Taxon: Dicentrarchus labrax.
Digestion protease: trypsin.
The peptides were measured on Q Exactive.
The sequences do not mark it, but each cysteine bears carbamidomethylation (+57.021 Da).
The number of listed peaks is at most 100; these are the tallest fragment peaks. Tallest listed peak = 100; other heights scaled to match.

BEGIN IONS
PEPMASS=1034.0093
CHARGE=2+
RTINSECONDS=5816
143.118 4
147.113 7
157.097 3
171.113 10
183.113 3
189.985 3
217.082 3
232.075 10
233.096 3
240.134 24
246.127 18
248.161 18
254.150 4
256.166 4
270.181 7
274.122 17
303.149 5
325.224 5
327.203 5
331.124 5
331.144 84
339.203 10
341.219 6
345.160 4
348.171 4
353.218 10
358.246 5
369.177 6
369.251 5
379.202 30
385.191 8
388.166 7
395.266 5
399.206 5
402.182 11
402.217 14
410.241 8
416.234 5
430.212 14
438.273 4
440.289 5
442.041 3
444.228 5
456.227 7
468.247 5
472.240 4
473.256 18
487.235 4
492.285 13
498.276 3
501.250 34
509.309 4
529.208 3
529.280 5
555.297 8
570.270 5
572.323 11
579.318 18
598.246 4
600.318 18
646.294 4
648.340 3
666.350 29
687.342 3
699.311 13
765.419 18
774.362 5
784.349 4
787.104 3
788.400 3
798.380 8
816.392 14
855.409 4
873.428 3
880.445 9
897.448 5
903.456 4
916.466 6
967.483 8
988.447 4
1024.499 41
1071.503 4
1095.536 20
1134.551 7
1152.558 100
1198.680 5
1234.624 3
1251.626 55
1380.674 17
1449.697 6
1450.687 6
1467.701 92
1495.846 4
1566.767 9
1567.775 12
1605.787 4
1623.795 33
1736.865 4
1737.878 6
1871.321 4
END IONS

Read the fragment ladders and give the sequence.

A neutral mass of 2066.004 Da follows from the precursor at m/z 1034.0093 with charge 2+.

Beginning at water plus a proton (19.018), read the y ions from the C-terminus:
y1 147.113: +128.095 = K
y2 248.161: +101.048 = T
y3 379.202: +131.041 = M
y4 492.285: +113.083 = L/I
y5 579.318: +87.033 = S
y6 666.350: +87.032 = S
y7 765.419: +99.069 = V
y8 880.445: +115.026 = D
y9 967.483: +87.038 = S
y10 1024.499: +57.016 = G
y11 1095.536: +71.037 = A
y12 1152.558: +57.022 = G
y13 1251.626: +99.068 = V
y14 1380.674: +129.048 = E
y15 1467.701: +87.027 = S
y16 1566.767: +99.066 = V
y17 1623.795: +57.028 = G
y18 1736.865: +113.070 = L/I
Spacing between the final y ion and MH+: 330.15 = a gap that this step does not resolve

The b ions, taken from the N-terminus, build up from a proton (1.007):
b2 171.113: +170.106 = a gap, perhaps A + V, or G + L/I
b3 331.144: +160.031 = C(+57.02)
b4 444.228: +113.084 = L/I
b5 501.250: +57.022 = G
b6 600.318: +99.068 = V
b8 816.392: +216.074 = a gap, perhaps D + T, or E + S

The steps fix <170.106>CLGVSEVGAGSDVSSLMTK, where a mass stands for residues that they leave open. Each L may be isoleucine.

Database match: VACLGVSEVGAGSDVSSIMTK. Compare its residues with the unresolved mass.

- VA: calculated 170.106, observed 170.106
Calculated mass 2066.002 Da; observed 2066.004 Da.

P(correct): 0.99
Fragment matches: a2+ (143.12) | y1+ (147.11) | internal GV (157.10) | b2+ (171.11) | internal SE (217.08) | internal AC (232.08) | internal MT (233.10) | internal CL-CO (246.13) | y2+ (248.16) | internal LGV (270.18) | internal CL (274.12) | a3+ (303.15) | internal AGSD (331.12) | b3+ (331.14) | internal ACL (345.16) | y3+ (379.20) | internal ACLG (402.18) | a4+ (416.23) | internal CLGV (430.21) | b4+ (444.23) | a5+ (473.26) | y4+ (492.29) | b5+ (501.25) | a6+ (572.32) | y5+ (579.32) | b6+ (600.32) | y6-H2O+ (648.34) | y6+ (666.35) | y7+ (765.42) | a8+ (788.40) | b8-H2O+ (798.38) | b8+ (816.39) | y8+ (880.45) | b9-H2O+ (897.45) | y9+ (967.48) | y10+ (1024.50) | y11+ (1095.54) | y12-H2O+ (1134.55) | y12+ (1152.56) | y13+ (1251.63) | y14+ (1380.67) | y15-H2O+ (1449.70) | y15-NH3+ (1450.69) | y15+ (1467.70) | y16+ (1566.77) | y16+ 13C (1567.78) | y17-H2O+ (1605.79) | y17+ (1623.80) | y18+ (1736.87) | y18+ 13C (1737.88)